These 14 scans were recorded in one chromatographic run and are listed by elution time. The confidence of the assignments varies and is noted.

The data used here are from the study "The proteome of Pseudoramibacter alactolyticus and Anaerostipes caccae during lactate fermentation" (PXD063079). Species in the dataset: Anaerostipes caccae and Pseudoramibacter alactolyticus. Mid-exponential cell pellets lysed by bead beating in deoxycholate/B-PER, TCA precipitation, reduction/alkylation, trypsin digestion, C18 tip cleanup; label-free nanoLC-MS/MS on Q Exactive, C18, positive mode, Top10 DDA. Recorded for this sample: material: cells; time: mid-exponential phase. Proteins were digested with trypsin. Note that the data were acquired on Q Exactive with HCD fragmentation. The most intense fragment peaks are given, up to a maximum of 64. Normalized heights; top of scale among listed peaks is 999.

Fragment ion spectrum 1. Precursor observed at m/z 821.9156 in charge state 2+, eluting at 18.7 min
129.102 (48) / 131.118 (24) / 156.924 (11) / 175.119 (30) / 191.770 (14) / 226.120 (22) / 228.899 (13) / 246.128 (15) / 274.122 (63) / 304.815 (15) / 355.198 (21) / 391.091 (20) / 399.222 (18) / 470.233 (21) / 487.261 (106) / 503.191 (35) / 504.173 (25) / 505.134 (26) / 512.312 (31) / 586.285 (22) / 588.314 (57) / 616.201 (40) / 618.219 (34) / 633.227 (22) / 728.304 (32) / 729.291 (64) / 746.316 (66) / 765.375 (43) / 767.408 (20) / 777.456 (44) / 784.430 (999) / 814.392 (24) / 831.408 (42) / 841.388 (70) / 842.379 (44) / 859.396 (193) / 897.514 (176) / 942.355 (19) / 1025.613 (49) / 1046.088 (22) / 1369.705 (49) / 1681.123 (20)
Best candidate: IC(+57.02)NDN(+0.98)KIPVTPSGAR
Chance of being right: 0.55
Lower-ranked matches: IC(+57.02)N(+0.98)DNKIPVTPSGAR, probability 0.40
From protein: Putative glycolate oxidase, subunit GlcD (HMP0721_1530, E6MHP5) | Location: 66-80 | Taxon: Pseudoramibacter alactolyticus
Peak assignments (best match):
y1	175.119
a2	246.128
b2	274.122
y5-17	470.233
y5	487.261
b4	503.191
internal C(+57.02)NDN(+0.98)	505.134
y6	588.314
b5	618.219
b6-18	728.304
b6-17	729.291
b6	746.316
y14^2	765.375
y8-17	767.408
y8	784.430
a7	831.408
b7-18	841.388
b7	859.396
y9	897.514
y10	1025.613
y13	1369.705

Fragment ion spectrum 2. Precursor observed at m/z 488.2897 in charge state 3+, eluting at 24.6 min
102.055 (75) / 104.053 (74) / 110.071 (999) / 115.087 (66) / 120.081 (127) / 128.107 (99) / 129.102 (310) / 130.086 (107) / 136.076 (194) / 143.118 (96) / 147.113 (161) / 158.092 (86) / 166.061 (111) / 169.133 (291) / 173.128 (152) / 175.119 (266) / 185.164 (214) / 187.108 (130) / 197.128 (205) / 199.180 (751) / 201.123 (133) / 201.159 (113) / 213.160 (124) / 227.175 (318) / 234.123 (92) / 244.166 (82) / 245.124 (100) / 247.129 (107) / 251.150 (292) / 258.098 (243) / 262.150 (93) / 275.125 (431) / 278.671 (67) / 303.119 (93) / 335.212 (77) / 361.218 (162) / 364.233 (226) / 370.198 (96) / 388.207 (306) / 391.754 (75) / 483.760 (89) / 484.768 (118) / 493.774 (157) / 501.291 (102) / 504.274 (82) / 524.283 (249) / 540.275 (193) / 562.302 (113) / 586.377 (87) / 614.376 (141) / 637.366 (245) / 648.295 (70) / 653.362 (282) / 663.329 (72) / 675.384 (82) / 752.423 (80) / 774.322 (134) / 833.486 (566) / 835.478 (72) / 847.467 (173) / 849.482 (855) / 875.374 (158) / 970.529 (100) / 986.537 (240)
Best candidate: ILIHHP(+15.99)VIYVSR
Chance of being right: 0.50
Peak assignments:
Imm-H	110.071
Imm-Y	136.076
y1-17	158.092
y1	175.119
internal VI-28	185.164
internal VS	187.108
a2	199.180
internal VI	213.160
b2	227.175
y2-17	245.124
internal HH-28	247.129
internal IH	251.150
y2	262.150
internal HH	275.125
y3	361.218
internal LIH	364.233
internal IHH	388.207
y8-18^2	484.768
y8^2	493.774
internal LIHH	501.291
y4	524.283
y9^2	562.302
b5	614.376
y5	637.366
y11^2	675.384
y7	849.482
y8	986.537

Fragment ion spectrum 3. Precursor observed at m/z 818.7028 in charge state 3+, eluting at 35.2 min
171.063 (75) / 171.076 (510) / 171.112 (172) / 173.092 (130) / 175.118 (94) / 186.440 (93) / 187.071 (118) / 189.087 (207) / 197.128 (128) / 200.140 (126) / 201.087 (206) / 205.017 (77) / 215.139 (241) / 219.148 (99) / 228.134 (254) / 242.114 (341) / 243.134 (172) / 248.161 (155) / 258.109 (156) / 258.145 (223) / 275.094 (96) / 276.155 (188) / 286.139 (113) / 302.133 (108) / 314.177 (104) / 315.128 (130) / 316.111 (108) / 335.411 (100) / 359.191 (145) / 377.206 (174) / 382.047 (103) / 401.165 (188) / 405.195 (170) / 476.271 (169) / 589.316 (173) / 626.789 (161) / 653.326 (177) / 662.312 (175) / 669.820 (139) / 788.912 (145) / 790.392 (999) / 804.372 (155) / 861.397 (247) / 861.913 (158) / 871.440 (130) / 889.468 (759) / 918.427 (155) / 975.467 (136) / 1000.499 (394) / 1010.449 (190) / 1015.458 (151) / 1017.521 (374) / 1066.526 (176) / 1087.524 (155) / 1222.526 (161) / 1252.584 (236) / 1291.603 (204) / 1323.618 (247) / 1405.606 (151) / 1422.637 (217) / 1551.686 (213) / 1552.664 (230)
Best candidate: STAEDDLGIEMSDDEKQAIEEK at M+1
Chance of being right: 0.90
Modifications: none | Calculated mass: 2452.0799 Da | Bonds covered: 10 of 21 | From protein: Chaperone protein HtpG (htpG, E6MI20) | Location: 497-518 | Taxon: Pseudoramibacter alactolyticus | Order not shown by the fragments: S1-T2, A3-D5, D6-L7, G8-I9, S12-K16, A18-I19, E21-K22
Peak assignments:
b2-18	171.076
b2	189.087
b3-18	242.114
y2-18	258.145
y2	276.155
internal DLG	286.139
internal TAE	302.133
internal AED	316.111
y6^2	359.191
internal DDLG	401.165
y3	405.195
y5	589.316
y15^2	861.397
y17^2	975.467
y11	1291.603
y12-17	1405.606
y12	1422.637
y13	1551.686

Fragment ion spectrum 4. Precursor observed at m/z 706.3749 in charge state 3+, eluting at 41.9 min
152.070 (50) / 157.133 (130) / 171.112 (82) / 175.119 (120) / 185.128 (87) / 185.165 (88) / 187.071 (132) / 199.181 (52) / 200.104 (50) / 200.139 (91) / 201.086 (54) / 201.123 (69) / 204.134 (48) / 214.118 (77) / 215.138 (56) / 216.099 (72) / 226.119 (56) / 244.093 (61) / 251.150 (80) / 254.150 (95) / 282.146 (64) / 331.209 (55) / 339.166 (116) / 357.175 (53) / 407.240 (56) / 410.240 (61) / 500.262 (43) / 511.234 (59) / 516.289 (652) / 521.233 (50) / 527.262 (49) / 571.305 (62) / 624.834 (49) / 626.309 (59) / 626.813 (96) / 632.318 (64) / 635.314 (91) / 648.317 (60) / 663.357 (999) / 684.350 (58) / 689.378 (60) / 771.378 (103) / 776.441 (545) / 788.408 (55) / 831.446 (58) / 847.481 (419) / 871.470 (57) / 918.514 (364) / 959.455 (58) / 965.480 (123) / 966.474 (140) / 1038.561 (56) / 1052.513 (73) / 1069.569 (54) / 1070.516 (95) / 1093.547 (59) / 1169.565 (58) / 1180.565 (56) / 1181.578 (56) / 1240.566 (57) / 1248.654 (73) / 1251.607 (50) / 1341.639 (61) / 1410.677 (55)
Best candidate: EGIGVLHYNSQAALFGQGVR at M+1
Chance of being right: 0.99
Modifications: none | Calculated mass: 2115.0861 Da | Bonds covered: 10 of 19 | From protein: Glycerol-3-phosphate dehydrogenase (HMP0721_1682, E6MHX7) | Location: 221-240 | Taxon: Pseudoramibacter alactolyticus | Order not shown by the fragments: E1-G2, I3-G4, V5-S10, G16-Q17, G18-V19
Peak assignments:
internal AL-28	157.133
internal GI	171.112
y1	175.119
internal AL	185.128
b2	187.071
internal QA	200.104
internal SQ	216.099
internal LH	251.150
b3-18	282.146
y3	331.209
b4-18	339.166
b4	357.175
internal GVLH	407.240
y5	516.289
b12-18^2	626.309
b12-18^2 M+1	626.813
b12^2	635.314
y6	663.357
y7	776.441
y8	847.481
y9	918.514
b9-18	965.480
b9-17	966.474
b10-18	1052.513
b10	1070.516
b11-18	1180.565
b11-18 M+1	1181.578
b12-18	1251.607

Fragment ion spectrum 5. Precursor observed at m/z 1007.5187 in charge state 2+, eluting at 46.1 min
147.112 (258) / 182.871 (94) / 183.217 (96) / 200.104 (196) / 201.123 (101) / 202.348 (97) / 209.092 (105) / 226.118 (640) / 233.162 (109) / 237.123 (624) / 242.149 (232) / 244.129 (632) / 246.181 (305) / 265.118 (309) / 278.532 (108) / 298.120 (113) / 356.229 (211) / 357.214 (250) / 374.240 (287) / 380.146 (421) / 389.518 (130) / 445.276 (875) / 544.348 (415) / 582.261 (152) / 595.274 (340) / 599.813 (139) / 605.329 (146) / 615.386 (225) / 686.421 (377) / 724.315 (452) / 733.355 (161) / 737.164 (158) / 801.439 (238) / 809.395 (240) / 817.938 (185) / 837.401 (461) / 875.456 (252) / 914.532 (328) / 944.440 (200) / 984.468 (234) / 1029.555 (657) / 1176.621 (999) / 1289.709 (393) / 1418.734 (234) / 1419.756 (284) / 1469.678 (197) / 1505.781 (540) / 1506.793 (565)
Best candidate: TYDKSELFDLDAAVAQVK at M+1
Chance of being right: 0.99
Modifications: none | Calculated mass: 2012.0102 Da | Bonds covered: 16 of 17 | From protein: Large ribosomal subunit protein uL1 (rplA, E6MHT0) | Location: 13-30 | Taxon: Pseudoramibacter alactolyticus | Order not shown by the fragments: T1-Y2
Peak assignments:
y1	147.112
internal AQ	200.104
a2	237.123
internal AAV	242.149
internal DK	244.129
y2	246.181
b2	265.118
y3-18	356.229
y3-17	357.214
y3	374.240
b3	380.146
y4	445.276
y5	544.348
b5	595.274
y6	615.386
y7	686.421
b6	724.315
y8	801.439
b7	837.401
y9	914.532
b8	984.468
y10	1029.555
y11	1176.621
y12	1289.709
y13	1418.734
b13	1469.678
y14	1505.781
y14 M+1	1506.793

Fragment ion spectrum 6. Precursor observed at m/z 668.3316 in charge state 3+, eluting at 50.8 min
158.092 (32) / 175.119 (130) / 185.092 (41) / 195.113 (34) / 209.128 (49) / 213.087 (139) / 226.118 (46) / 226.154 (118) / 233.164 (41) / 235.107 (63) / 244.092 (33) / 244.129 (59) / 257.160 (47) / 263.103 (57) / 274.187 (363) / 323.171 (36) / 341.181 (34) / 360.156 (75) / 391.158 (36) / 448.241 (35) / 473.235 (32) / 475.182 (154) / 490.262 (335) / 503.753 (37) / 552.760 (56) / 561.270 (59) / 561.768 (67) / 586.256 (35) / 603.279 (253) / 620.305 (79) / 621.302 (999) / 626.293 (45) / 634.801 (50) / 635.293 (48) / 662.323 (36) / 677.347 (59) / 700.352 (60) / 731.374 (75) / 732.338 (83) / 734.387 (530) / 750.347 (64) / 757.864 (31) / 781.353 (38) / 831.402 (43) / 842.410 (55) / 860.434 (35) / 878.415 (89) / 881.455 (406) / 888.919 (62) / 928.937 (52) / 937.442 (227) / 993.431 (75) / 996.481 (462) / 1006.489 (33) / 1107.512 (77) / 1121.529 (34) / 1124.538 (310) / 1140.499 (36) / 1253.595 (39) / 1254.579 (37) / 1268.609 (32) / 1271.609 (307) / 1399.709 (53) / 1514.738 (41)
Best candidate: KPDFDKFQDFIMSEVR at M+1
Chance of being right: 0.99
Modifications: none | Calculated mass: 2000.9666 Da | Bonds covered: 14 of 15 | From protein: Pyruvate:ferredoxin oxidoreductase (nifJ, E6MEU9) | Location: 1125-1140 | Taxon: Pseudoramibacter alactolyticus | Order not shown by the fragments: S13-E14
Peak assignments:
y1-17	158.092
y1	175.119
internal PD-28	185.092
b2-17	209.128
internal PD	213.087
b2	226.154
internal DF-28	235.107
internal QD	244.092
internal DK	244.129
y2-17	257.160
internal DF	263.103
y2	274.187
b3-18	323.171
b3	341.181
internal PDF	360.156
internal FQD	391.158
y4-17	473.235
internal PDFD	475.182
y4	490.262
b8^2	503.753
b9-17^2	552.760
b9^2	561.270
b9^2 M+1	561.768
b5-17	586.256
b5	603.279
y5	621.302
b10-17^2	626.293
b10^2	634.801
prec-17^3	662.323
y11^2	700.352
b6	731.374
y6	734.387
internal PDFDKF	750.347
y12^2	757.864
y13^2	831.402
b7-18	860.434
y7	881.455
y14^2	888.919
y15-17^2	928.937
y15^2	937.442
y8	996.481
b8	1006.489
y9-17	1107.512
b9	1121.529
y9	1124.538
y10-18	1253.595
y10-17	1254.579
b10	1268.609
y10	1271.609
y11	1399.709
y12	1514.738

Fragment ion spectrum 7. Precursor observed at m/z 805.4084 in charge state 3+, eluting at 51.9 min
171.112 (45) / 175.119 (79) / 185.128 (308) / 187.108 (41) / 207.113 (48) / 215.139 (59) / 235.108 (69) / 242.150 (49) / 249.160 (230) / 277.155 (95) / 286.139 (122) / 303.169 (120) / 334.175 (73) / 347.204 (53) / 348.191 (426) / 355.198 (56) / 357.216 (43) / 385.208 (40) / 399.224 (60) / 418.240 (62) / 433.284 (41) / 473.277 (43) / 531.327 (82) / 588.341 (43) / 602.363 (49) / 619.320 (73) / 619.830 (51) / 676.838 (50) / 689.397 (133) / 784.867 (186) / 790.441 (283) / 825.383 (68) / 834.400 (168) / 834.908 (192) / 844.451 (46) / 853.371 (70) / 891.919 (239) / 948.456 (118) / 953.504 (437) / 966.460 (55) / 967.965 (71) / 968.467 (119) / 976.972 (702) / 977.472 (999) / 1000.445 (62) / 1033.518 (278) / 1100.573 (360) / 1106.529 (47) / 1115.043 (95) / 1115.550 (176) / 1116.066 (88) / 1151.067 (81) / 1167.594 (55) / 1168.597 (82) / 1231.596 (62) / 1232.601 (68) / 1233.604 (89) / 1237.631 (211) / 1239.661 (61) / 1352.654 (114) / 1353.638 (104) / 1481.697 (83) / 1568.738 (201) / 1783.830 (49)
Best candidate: LAYLGLDVSEDHFYTSALATAR at M+1
Chance of being right: 0.99
Modifications: none | Calculated mass: 2412.1961 Da | Bonds covered: 19 of 21 | From protein: Putative HAD hydrolase, TIGR01457 family (HMP0721_2249, E6MJR4) | Location: 62-83 | Taxon: Pseudoramibacter alactolyticus | Order not shown by the fragments: L1-A2, T20-A21
Peak assignments:
internal LG	171.112
y1	175.119
b2	185.128
internal VS	187.108
internal AY-28	207.113
internal AY	235.108
internal YL-28	249.160
internal YL	277.155
internal GLD	286.139
internal YLG	334.175
y3	347.204
b3	348.191
internal ALAT	357.216
internal GLDV	385.208
internal LGLD	399.224
y4	418.240
y5	531.327
y6	602.363
y11^2	619.320
y12^2	676.838
y7	689.397
y14^2	784.867
y8	790.441
y15^2	834.400
y15^2 M+1	834.908
y16^2	891.919
y17^2	948.456
y9	953.504
y18-18^2	967.965
y18-17^2	968.467
y18^2	976.972
y18^2 M+1	977.472
y19^2	1033.518
y10	1100.573
y20-17^2	1106.529
y20^2	1115.043
y20^2 M+1	1115.550
y11	1237.631
y12	1352.654
y13	1481.697
y14	1568.738

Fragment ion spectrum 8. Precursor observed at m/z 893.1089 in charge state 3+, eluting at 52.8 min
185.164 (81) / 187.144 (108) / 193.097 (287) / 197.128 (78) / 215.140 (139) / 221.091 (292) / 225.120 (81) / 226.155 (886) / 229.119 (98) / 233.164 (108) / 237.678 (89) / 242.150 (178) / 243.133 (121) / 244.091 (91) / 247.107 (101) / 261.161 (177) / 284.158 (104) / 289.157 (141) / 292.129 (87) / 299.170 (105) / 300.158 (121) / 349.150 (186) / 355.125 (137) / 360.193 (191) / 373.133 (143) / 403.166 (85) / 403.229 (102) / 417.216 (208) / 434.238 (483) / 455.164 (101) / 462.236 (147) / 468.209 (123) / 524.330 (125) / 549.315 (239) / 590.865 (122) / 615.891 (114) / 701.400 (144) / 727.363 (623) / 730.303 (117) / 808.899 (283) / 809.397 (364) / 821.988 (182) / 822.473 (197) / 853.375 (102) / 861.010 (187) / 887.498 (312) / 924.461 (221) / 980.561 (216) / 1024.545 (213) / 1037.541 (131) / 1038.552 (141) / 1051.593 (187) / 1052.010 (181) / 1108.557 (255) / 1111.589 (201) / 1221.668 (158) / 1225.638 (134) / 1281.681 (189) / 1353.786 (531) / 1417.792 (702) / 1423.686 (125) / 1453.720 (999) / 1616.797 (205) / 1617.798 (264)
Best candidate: GYAGLLEQDIYPMNSHSVANIIDR at M+1
Chance of being right: 0.95
Modifications: none | Calculated mass: 2675.3014 Da | Bonds covered: 12 of 23 | From protein: ATP-dependent 6-phosphofructokinase (pfkA, E6MFV4) | Location: 40-63 | Taxon: Pseudoramibacter alactolyticus | Order not shown by the fragments: G1-Y2, L6-I10, P12-M13, S17-V18, A19-I21, I22-R24
Peak assignments:
a2	193.097
b2	221.091
internal AGL	242.150
b3	292.129
internal ANI	299.170
b4	349.150
internal EQD-18	355.125
internal EQD	373.133
y3	403.229
a5	434.238
b5	462.236
y6	701.400
y13^2	727.363
y14^2	808.899
y14^2 M+1	809.397
y8	887.498
y9	1024.545
y10	1111.589
y11	1225.638
y13	1453.720
y14	1616.797
y14 M+1	1617.798

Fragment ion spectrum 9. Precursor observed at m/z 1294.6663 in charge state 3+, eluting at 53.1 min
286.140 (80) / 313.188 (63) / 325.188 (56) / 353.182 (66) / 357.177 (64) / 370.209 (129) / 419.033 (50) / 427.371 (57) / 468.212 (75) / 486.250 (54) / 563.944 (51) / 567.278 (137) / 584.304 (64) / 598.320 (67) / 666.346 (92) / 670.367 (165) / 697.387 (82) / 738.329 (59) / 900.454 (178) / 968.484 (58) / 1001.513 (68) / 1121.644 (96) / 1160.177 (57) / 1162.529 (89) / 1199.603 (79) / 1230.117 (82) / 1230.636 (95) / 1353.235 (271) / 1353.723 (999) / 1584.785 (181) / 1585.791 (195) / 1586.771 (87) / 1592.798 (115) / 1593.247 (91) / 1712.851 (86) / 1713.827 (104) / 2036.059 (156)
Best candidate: IQAGIDVYEADPPLPAGHPLLGAPNLVC(+57.02)TPHVGFDTK at M+2
Chance of being right: 0.90
Modifications: carbamidomethylation on C28 | Calculated mass: 3878.9665 Da | Bonds covered: 13 of 36 | From protein: 4-phosphoerythronate dehydrogenase (pdxB, E6MDT0) | Location: 253-289 | Taxon: Pseudoramibacter alactolyticus | Order not shown by the fragments: I1-A3, I5-D6, Y8-D11, P12-L14, P15-H18, P19-L21, G22-A23, P24-C28, P30-H31, G33-K37
Peak assignments:
internal GID	286.140
b3	313.188
internal PNL	325.188
b4-17	353.182
internal AGID	357.177
b4	370.209
y5	567.278
b6	598.320
y6	666.346
b7	697.387
y8	900.454
y9	1001.513
y23^2	1199.603
y26^2	1353.235
y14	1584.785
y14 M+1	1585.791
y16	1712.851
y19	2036.059

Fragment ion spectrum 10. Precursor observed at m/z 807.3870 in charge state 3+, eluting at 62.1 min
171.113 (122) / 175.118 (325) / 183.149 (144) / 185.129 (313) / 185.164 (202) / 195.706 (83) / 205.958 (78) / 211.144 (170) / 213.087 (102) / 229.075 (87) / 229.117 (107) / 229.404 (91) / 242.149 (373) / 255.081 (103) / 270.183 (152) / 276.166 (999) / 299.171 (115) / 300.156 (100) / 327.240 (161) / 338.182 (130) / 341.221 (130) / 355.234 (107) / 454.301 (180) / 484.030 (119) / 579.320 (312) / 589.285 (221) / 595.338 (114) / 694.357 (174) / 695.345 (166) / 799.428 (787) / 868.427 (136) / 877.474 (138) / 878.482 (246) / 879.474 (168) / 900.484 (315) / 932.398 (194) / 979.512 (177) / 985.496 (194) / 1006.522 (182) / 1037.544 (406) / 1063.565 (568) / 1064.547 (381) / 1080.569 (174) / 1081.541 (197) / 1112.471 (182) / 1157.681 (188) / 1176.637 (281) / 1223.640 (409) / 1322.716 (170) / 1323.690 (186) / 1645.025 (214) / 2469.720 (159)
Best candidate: RMNGPDFNYM(+15.99)LGQAIDQIYR at M+2
Chance of being right: 0.98
Modifications: oxidation on M10 | Calculated mass: 2417.1256 Da | Bonds covered: 10 of 19 | From protein: fructose-bisphosphate aldolase (HMP0721_2278, E6MJU3) | Location: 272-291 | Taxon: Pseudoramibacter alactolyticus | Order not shown by the fragments: R1-N8, A14-I15, Q17-I18
Peak assignments:
y1	175.118
internal LGQ	299.171
internal AID	300.156
y2	338.182
y4	579.320
y5	694.357
y7	878.482
b8	932.398
y8	1006.522
y9	1063.565
y10	1176.637
y11	1323.690

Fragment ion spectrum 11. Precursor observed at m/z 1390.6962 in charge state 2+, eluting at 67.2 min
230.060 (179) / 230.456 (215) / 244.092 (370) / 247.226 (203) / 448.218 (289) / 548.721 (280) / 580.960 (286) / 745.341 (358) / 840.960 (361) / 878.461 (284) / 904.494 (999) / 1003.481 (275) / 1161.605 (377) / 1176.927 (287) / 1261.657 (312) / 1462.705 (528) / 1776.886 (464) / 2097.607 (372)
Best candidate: LIENEYLQAEISDVGAEPVFLWDK at M+2
Chance of being right: 0.35
Lower-ranked matches: LIEN(+0.98)EYLQAEISDVGAEPVFLWDK at M+1, probability 0.15; LIENEYLQ(+0.98)AEISDVGAEPVFLWDK at M+1, probability 0.10
Peak assignments (best match):
y3	448.218
b6-17	745.341
y7	904.494
y10	1161.605
y13	1462.705

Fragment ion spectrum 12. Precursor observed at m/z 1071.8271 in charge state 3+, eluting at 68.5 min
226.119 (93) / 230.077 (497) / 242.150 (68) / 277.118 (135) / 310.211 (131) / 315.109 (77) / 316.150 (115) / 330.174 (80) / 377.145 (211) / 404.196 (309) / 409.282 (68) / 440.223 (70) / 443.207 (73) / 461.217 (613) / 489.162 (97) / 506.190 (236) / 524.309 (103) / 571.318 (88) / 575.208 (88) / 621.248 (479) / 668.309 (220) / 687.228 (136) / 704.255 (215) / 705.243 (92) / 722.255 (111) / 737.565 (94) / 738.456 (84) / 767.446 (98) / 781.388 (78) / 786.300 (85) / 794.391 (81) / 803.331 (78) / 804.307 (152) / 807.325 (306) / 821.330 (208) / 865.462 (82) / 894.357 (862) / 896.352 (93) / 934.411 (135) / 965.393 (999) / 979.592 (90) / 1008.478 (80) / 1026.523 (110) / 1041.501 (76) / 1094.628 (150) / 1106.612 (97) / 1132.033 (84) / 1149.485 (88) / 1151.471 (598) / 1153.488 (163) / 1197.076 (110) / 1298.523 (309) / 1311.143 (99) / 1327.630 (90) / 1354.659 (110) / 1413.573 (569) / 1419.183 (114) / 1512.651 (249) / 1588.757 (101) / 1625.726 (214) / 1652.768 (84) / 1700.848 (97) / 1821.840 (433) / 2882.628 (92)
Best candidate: DNFESEVLQSN(+0.98)KPVLVDFWASWC(+57.02)GPC(+57.02)K
Chance of being right: 0.70
Lower-ranked matches: DNFESEVLQ(+0.98)SNKPVLVDFWASWC(+57.02)GPC(+57.02)K, probability 0.20
From protein: Thioredoxin (trxA, E6MII7) | Location: 9-35 | Taxon: Pseudoramibacter alactolyticus
Peak assignments (best match):
b2	230.077
internal LQ	242.150
internal FE	277.118
internal PVL	310.211
internal C(+57.02)GP	315.109
internal SEV	316.150
b3	377.145
y3	404.196
internal PVLV	409.282
y4-18	443.207
y4	461.217
b4-17	489.162
b4	506.190
internal PVLVD	524.309
b5-18	575.208
y5	621.248
b6-18	704.255
b6-17	705.243
b6	722.255
b7-18	803.331
b7-17	804.307
y6	807.325
b7	821.330
y7	894.357
b8	934.411
y8	965.393
y19-17^2	1132.033
b10	1149.485
y9	1151.471
y20^2	1197.076
y10	1298.523
y22^2	1311.143
y23^2	1354.659
y11	1413.573
y24^2	1419.183
y12	1512.651
b14	1588.757
y13	1625.726
y15	1821.840

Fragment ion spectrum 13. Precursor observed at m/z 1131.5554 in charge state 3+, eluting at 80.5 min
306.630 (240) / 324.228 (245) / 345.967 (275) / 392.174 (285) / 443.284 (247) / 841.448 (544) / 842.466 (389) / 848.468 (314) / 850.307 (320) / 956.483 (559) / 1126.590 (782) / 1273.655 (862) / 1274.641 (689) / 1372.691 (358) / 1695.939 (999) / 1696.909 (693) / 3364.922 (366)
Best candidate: VM(+15.99)DSTAITLC(+57.02)MDN(+0.98)DIPILVFGLDNPDNILR
Chance of being right: 0.20
Lower-ranked matches: VMDSTAITLC(+57.02)M(+15.99)DNDIPILVFGLDNPDNILR at M+1, probability 0.20; VM(+15.99)DSTAITLC(+57.02)MDNDIPILVFGLDNPDNILR at M+1, probability 0.20
Peak assignments (best match):
internal IPI	324.228
y7	841.448
y15^2	848.468
y8	956.483
y10	1126.590
y11	1273.655
y15	1695.939

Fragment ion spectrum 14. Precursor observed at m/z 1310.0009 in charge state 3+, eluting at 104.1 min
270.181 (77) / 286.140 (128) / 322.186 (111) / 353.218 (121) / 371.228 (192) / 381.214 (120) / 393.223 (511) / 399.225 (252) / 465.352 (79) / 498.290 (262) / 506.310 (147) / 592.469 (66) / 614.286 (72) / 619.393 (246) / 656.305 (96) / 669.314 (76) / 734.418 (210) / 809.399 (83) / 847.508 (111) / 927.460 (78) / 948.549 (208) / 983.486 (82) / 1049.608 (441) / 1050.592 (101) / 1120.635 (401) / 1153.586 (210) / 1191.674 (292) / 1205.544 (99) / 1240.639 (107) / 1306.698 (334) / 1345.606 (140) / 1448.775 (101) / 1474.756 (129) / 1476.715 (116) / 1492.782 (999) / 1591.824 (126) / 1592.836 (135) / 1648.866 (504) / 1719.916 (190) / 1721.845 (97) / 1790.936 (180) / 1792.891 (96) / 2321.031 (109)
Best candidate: EVGIVPDMAAGLSLGEYSALYAAGVWDAATTLDLIAFR at M+1
Chance of being right: 0.99
Modifications: none | Calculated mass: 3925.9812 Da | Bonds covered: 22 of 37 | From protein: Malonyl CoA-acyl carrier protein transacylase (fabD, E6MHX1) | Location: 76-113 | Taxon: Pseudoramibacter alactolyticus | Order not shown by the fragments: E1-G3, P6-A10, G11-L12, L14-Y21, F37-R38
Peak assignments:
internal VGI	270.181
b3	286.140
y2	322.186
a4	371.228
b4-18	381.214
y3	393.223
b4	399.225
b5	498.290
y4	506.310
y5	619.393
y6	734.418
y7	847.508
y8	948.549
b10	983.486
y9	1049.608
y10	1120.635
b12	1153.586
y11	1191.674
b13	1240.639
y12	1306.698
y13-18	1474.756
y13	1492.782
y14	1591.824
y14 M+1	1592.836
y15	1648.866
y16	1719.916
y17	1790.936